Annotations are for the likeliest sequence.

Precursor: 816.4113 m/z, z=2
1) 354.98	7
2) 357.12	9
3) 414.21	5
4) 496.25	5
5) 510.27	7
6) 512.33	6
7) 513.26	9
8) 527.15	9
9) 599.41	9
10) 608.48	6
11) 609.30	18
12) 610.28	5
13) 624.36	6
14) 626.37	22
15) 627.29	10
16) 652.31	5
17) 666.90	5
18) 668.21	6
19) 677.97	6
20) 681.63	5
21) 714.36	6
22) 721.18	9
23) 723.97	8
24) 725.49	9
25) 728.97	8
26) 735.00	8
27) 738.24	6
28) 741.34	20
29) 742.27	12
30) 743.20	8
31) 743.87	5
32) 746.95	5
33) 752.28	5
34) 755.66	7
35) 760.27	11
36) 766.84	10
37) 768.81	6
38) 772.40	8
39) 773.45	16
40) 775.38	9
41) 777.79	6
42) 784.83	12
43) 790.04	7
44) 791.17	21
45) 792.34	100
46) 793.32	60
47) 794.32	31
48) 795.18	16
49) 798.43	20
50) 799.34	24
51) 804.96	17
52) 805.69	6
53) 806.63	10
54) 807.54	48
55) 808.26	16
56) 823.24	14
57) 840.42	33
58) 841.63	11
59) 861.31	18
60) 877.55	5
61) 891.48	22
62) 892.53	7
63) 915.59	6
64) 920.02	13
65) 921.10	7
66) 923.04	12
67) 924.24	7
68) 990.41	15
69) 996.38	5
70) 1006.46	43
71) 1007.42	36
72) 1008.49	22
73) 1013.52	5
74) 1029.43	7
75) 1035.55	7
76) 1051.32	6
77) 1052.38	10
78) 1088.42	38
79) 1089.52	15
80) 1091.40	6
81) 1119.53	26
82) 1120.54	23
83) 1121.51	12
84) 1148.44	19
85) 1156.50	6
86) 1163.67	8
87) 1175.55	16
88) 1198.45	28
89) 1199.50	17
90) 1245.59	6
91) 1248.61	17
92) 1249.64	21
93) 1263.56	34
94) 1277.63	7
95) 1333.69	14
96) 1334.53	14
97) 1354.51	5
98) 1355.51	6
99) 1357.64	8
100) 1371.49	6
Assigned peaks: 496.25: b5-NH3 | 513.26: b5 | 609.30: b6-NH3 | 610.28: b6-NH3 13C | 624.36: y5 | 626.37: b6 | 627.29: b6 13C | 741.34: b7 | 742.27: b7 13C | 766.84: y14(2+) | 775.38: y7-NH3 | 792.34: y7 | 793.32: y7 13C | 807.54: prec-H2O(2+) | 840.42: b8 | 891.48: y8 | 892.53: y8 13C | 990.41: b10-H2O | 1006.46: y9 | 1119.53: y10 | 1120.54: y10 13C | 1248.61: y11 | 1357.64: b13
Top candidate: VANVEIDVPAMM(+15.99)AQK (0.65); or VANVEIDVPAM(+15.99)MAQK (0.30)
Protein match: Dihydrolipoyl dehydrogenase (KP509_33G058700, A0A8T2QQI5); Location: 124-138; Species: Ceratopteris richardii; Precursor neutral mass: 1630.808 Da

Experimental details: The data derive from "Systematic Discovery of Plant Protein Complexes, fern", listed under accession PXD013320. Material from Ceratopteris richardii was analysed. The sample: run type: fraction series; material: frond extract; extract: native extract, size exclusion chromatography. The protease here was trypsin. The spectra were recorded on Orbitrap Fusion. Expect fragment mass errors of up to 0.5 m/z.